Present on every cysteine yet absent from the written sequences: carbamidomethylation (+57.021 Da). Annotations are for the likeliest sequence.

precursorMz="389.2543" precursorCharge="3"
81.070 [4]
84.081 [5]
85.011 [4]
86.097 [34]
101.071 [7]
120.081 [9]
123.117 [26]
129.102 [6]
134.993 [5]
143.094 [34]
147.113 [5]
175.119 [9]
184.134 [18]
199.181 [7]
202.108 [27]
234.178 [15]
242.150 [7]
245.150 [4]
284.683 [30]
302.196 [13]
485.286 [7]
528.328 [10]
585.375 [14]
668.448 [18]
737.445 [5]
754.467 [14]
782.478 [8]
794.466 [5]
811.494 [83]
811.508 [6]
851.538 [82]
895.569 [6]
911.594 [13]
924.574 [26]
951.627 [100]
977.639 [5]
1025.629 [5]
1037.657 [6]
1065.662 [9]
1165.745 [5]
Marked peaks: 175.119 y1+ +R, 485.286 y4+ +VPN, 811.494 y7+ +RIG, 924.574 y8+ +I, 1037.657 y9+ +L, 794.466 y7-NH3+, 84.081 Imm-K-NH3, 86.097 Imm-L/I
ID: KLIRIGVPNR
Reliability: probable
PTMs: none
Molecular formula: C52H96N18O12
Mass error: -3.8 ppm
Cleavages seen: 5 of 9
Neutral mass: 1164.741 Da
Order not shown by the fragments: R4-G6, V7-N9

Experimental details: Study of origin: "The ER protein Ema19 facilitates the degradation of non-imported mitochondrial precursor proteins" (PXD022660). Species listed for the study: Chlamydomonas reinhardtii and Saccharomyces cerevisiae. Conditions of this sample: material: cell lysate; medium: full medium with 2% glucose; extract: GFP-Trap co-immunoprecipitation, on-bead tryptic digest. The enzyme used for digestion was trypsin. MS used: Q Exactive HF. Processing: isotope clusters collapsed and converted to charge 1; other peaks left as measured.